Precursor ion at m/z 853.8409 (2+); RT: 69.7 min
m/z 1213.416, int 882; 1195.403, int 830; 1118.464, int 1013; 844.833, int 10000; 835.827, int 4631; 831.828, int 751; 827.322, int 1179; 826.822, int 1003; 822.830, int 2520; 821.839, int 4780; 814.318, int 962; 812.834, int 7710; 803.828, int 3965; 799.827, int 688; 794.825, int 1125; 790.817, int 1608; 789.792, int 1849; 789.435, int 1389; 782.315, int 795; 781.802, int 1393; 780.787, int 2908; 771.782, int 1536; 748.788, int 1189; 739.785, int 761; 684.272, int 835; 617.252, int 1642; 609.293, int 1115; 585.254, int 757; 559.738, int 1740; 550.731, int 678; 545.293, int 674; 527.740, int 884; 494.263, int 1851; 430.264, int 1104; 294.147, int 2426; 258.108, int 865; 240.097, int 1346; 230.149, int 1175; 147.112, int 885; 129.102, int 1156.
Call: unknown
Neutral mass: 1705.667 Da

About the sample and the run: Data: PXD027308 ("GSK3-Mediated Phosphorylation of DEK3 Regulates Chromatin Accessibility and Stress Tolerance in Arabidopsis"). The material is from Arabidopsis thaliana. Sample details: material: seedling nuclei; time: 10 days old; genotype: DEK3-GFP wild type; treatment: GFP immunoprecipitation; extract: anti-GFP pull-down of cross-linked nuclear extract. Proteolytic enzyme: trypsin. Spectra were acquired by HCD fragmentation; the instrument was Q Exactive.